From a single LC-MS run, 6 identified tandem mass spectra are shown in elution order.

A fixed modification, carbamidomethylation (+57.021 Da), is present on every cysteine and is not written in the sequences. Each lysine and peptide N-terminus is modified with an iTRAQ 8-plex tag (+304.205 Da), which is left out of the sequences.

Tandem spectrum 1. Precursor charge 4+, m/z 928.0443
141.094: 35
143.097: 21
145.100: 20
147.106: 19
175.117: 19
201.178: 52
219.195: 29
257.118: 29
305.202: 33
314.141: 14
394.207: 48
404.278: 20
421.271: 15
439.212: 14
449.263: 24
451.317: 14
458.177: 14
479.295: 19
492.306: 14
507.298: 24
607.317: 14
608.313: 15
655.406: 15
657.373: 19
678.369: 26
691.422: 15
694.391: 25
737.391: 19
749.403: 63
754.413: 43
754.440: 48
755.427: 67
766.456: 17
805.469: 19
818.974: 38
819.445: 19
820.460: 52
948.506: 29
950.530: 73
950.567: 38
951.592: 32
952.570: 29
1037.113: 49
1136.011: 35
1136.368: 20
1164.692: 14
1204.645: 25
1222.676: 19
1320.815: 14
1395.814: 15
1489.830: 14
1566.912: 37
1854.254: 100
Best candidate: GSASAAAQQQKPPAQLPSKPVPPSQAVR (fairly confident, 90%)
Calculated monoisotopic mass: 3708.1203 Da
Cleavages seen: 12 of 27
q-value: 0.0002
Species: Arachis hypogaea
Fragment assignments:
175.12: y1
394.21: int. PPAQ
421.27: a2
449.26: b2
492.31: a3
657.37: y6
678.37: b5
737.39: y7-17
749.40: b6
754.41: y7
818.97: b11^2
820.46: b7
948.51: b8
950.53: y9
1037.11: y17^2
1204.65: b10
1566.91: y12

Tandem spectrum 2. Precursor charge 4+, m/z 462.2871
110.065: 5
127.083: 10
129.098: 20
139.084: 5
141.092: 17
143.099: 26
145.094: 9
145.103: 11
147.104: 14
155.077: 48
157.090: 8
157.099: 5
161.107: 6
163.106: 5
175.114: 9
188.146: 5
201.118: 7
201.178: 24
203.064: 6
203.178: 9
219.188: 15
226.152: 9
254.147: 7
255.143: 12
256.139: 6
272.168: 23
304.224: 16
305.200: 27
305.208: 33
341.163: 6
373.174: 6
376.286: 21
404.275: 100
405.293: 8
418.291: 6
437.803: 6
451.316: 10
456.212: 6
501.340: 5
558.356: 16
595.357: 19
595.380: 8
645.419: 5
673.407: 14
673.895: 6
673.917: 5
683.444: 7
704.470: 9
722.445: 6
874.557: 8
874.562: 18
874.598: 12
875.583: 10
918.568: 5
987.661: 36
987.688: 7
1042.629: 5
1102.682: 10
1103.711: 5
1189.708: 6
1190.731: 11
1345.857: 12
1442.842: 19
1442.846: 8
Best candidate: VPGVSDIGLKPR (confident, 99%)
Calculated monoisotopic mass: 1845.1297 Da
Cleavages seen: 9 of 11
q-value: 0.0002
Fragment assignments:
254.15: int. PGV
255.14: y2-17
272.17: y2
305.21: intact tag
376.29: a1
404.28: b1
501.34: b2
558.36: b3
595.36: y8^2
673.41: y10^2
704.47: y3
874.56: y5
987.66: y6
1102.68: y7
1189.71: y8
1442.85: y11

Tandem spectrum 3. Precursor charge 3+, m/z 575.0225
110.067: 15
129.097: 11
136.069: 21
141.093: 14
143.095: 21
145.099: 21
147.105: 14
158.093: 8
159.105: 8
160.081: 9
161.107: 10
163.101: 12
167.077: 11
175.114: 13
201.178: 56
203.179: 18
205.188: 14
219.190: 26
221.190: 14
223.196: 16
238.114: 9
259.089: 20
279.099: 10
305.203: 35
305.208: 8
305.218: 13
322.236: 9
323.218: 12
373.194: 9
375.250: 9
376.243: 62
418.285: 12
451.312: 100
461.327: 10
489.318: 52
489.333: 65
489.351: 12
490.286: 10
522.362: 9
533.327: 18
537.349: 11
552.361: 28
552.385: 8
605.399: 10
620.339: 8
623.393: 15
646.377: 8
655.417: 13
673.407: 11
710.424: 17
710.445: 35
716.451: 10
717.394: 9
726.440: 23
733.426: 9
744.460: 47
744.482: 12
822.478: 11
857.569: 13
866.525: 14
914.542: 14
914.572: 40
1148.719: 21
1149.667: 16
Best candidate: AIPSALGVSATK (confident, 99%)
Calculated monoisotopic mass: 1722.0501 Da
Cleavages seen: 10 of 11
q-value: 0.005
Fragment assignments:
305.21: intact tag
376.24: b1
451.31: y1
489.33: b2
552.36: y2
605.40: y3-18
623.39: y3
655.42: b4-18
673.41: b4
710.45: y4
726.44: b5-18
744.46: b5
866.53: y6
914.57: b7

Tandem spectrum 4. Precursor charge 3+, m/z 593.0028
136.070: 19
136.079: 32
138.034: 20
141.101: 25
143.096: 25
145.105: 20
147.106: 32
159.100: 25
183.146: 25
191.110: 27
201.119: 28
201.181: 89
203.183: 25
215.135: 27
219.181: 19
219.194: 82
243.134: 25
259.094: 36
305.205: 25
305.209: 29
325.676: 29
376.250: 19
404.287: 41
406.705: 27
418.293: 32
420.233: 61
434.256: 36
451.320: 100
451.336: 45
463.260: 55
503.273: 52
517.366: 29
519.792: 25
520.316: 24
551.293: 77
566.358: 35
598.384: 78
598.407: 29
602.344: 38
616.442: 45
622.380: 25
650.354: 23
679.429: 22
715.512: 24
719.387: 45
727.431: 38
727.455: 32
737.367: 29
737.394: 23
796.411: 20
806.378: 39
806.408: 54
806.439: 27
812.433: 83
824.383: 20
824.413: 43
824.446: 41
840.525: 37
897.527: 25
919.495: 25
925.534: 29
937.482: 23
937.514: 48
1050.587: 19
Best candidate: DMVSSLLEFK (confident, 99%)
Calculated monoisotopic mass: 1775.9953 Da
Cleavages seen: 8 of 9
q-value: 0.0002
Fragment assignments:
420.23: b1
451.32: y1
598.38: y2
650.35: b3
727.43: y3
737.39: b4
806.41: b5-18
824.41: b5
840.53: y4
919.50: b6-18
937.48: b6
1050.59: b7

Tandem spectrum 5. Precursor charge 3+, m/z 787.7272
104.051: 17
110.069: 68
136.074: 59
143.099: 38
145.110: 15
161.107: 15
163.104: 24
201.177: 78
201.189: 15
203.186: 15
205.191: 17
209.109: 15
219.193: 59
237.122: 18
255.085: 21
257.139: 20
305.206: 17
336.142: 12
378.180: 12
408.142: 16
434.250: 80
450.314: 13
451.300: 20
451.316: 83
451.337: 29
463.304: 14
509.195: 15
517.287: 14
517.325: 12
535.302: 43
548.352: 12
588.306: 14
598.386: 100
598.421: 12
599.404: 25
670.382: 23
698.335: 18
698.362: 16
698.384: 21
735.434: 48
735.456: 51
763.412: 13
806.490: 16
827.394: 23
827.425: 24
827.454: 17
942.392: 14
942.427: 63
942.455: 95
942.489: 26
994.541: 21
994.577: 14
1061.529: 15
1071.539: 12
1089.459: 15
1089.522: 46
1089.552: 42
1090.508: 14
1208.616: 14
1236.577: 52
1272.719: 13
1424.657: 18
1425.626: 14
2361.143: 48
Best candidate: ETYEDFFMGMAHFK (confident, 99%)
Calculated monoisotopic mass: 2360.1431 Da
Cleavages seen: 13 of 13
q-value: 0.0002
Fragment assignments:
104.05: Imm-M
110.07: Imm-H
136.07: Imm-Y
408.14: int. YED
434.25: b1
451.32: y1
517.29: b2-18
535.30: b2
598.39: y2
670.38: a3
698.36: b3
735.46: y3
806.49: y4
827.39: b4
942.43: b5
994.54: y6
1089.52: b6
1236.58: b7
1424.66: b9
2361.14: precursor

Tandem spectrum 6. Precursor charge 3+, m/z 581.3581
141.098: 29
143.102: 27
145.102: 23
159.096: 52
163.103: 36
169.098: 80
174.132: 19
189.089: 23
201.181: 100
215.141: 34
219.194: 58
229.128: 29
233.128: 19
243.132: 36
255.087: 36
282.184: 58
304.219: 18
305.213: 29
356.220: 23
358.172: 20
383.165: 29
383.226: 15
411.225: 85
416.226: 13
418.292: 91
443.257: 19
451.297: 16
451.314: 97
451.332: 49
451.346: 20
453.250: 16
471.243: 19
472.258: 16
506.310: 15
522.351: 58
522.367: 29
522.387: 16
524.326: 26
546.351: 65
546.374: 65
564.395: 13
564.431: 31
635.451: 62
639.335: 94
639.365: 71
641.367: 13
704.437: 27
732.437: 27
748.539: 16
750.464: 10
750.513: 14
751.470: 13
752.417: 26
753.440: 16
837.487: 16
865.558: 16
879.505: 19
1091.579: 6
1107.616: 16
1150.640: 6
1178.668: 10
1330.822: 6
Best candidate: LQWFLDAIK (confident, 99%)
Calculated monoisotopic mass: 1741.0388 Da
Cleavages seen: 8 of 8
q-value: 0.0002
Fragment assignments:
305.21: intact tag
418.29: b1
451.31: y1
546.35: b2
564.40: y2
635.45: y3
704.44: a3
732.44: b3
750.46: y4
879.51: b4
1107.62: b6
1178.67: b7

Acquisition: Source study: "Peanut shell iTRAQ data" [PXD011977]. The material is from Arachis hypogaea. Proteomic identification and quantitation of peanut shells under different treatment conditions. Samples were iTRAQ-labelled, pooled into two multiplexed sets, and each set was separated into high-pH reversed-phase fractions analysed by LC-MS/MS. Sample details: run type: fraction series; material: shell; extract: high-pH reversed-phase peptide fraction; itraq channels: mixed treatment conditions. enzyme=trypsin. Tandem mass spectra were obtained on TripleTOF 5600.